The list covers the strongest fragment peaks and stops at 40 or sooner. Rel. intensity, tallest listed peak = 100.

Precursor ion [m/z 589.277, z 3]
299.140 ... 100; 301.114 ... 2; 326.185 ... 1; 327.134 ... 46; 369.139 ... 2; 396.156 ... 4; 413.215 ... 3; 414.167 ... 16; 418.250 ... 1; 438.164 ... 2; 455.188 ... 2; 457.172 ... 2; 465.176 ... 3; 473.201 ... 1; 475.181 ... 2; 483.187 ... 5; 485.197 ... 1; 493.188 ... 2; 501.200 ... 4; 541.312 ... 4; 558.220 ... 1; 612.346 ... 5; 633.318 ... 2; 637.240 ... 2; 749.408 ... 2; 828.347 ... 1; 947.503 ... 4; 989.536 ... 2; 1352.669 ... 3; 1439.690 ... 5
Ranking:
  YYSSGSSSPTHAKSAHV 99%
Modifications: none
Molecular formula: C76H112N22O27
Monoisotopic mass: 1764.8067 Da
Protein match: Claudin-11 (Claudin-11, A0A5N4EK57)
Measured neutral mass: 1764.809 Da
Matched peaks: 299.140 a2 | 326.185 y3 | 327.134 b2 | 396.156 b3-H2O | 413.215 y4 | 414.167 b3 | 473.201 a4 | 483.187 b4-H2O | 501.200 b4 | 541.312 y5 | 558.220 b5 | 612.346 y6 | 633.318 y13++ | 749.408 y7 | 947.503 y9 | 1352.669 y14 | 1439.690 y15

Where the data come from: Sample origin: Camelus dromedarius. Recorded for this sample: run type: fraction series; material: supraoptic nucleus; setting: winter; extract: aqueous 2,5-dihydroxybenzoic acid extract, C18 HPLC fraction. A protease was not used on the sample before the peptides were measured. Which instrument? impact HD.